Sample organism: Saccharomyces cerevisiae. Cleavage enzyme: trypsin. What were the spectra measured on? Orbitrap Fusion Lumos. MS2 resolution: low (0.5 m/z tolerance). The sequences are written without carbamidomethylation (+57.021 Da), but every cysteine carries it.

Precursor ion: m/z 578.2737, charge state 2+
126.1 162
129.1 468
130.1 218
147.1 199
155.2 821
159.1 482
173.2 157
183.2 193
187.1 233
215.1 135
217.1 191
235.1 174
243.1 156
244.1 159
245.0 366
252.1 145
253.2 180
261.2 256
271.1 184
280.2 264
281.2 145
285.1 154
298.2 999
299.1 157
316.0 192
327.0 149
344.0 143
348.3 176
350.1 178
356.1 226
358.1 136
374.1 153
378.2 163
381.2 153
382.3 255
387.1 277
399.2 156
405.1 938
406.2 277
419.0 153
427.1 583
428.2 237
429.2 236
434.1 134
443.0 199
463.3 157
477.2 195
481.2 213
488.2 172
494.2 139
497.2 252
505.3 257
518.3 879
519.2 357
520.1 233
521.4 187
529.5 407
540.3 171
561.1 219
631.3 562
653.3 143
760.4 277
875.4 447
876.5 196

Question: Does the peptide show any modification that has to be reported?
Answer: Yes. Modification(s): phosphorylation on S1.

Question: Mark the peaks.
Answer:
| m/z | ion |
|---|---|
| 147.1 | y1 +K |
| 261.2 | y2 +N |
| 405.1 | y4 +GS |
| 518.3 | y5 +I |
| 631.3 | y6 +I |
| 760.4 | y7 +E |
| 875.4 | y8 +D |
| 129.1 | y1-H2O |
| 243.1 | y2-H2O |
| 244.1 | y2-NH3 |
| 387.1 | y4-H2O |
| 298.2 | b3-H3PO4 |
| 427.1 | b4-H3PO4 |
| 540.3 | b5-H3PO4 |
| 653.3 | b6-H3PO4 |
| 253.2 | a2 |
| 497.2 | a4 |
| 529.5 | p-H3PO4++ |
| 406.2 | y4 iso1 |
| 519.2 | y5 iso1 |
| 876.5 | y8 iso1 |

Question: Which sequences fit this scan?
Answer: S[Phospho]LDEIIGSNK (near certain, 99%)

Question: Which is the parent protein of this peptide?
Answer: RNA annealing protein YRA1 (YRA1, Q12159), residues 8 to 17.

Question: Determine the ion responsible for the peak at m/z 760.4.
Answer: m/z 760.4 is y7: the last 7 residues (EIIGSNK), charge 1+.

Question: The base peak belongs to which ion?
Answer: m/z 298.2 is assigned as b3-H3PO4, that is, the first 3 residues (SLD), charge 1+ after loss of phosphoric acid.

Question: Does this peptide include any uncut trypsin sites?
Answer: No missed cleavages.